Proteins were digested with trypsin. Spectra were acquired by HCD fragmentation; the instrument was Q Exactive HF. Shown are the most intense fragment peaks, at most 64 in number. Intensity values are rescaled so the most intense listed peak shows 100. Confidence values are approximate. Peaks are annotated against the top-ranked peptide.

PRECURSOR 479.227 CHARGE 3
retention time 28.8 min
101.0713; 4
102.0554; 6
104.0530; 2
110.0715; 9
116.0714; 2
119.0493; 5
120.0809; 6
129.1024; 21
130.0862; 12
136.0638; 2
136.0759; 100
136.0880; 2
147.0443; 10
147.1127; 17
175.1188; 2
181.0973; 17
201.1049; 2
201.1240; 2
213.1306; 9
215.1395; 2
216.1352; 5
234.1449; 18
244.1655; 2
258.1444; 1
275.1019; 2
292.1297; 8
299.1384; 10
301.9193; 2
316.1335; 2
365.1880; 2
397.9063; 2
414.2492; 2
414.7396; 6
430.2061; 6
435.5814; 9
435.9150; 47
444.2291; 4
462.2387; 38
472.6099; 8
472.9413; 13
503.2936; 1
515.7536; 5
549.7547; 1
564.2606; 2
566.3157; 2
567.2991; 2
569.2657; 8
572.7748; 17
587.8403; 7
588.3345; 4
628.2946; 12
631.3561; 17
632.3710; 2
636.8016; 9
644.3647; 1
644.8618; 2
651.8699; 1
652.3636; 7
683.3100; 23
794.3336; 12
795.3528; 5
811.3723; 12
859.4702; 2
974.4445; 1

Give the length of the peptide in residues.
The peptide has 12 residues.

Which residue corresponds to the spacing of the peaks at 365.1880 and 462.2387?
Spacing 97.0507 -> proline (P), residue mass 97.0528.

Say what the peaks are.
{"147.1127": "y1", "234.1449": "y2", "365.1880": "y3", "462.2387": "y4", "515.7536": "y9²⁺", "572.7748": "y10²⁺", "636.8016": "y11²⁺", "292.1297": "b2", "430.2061": "b7²⁺", "129.1024": "y1-H2O", "130.0862": "y1-NH3", "216.1352": "y2-H2O", "444.2291": "y4-H2O", "564.2606": "y10-NH3²⁺", "628.2946": "y11-NH3²⁺", "275.1019": "b2-NH3", "316.1335": "int. PMS", "569.2657": "int. PREAD", "101.0713": "imm Q", "102.0554": "imm E", "104.0530": "imm M", "136.0759": "imm Y"}

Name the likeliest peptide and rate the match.
YQNPREADPMSK, 0.99

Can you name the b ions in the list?
b2 and b7.

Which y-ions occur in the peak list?
y1, y2, y3, y4, y9, y10 and y11.

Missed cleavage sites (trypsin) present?
Missed sites: 1, after R5.

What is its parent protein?
Synaptobrevin homolog YKT6 (Ykt6, Q9CQW1), residues 130 to 141.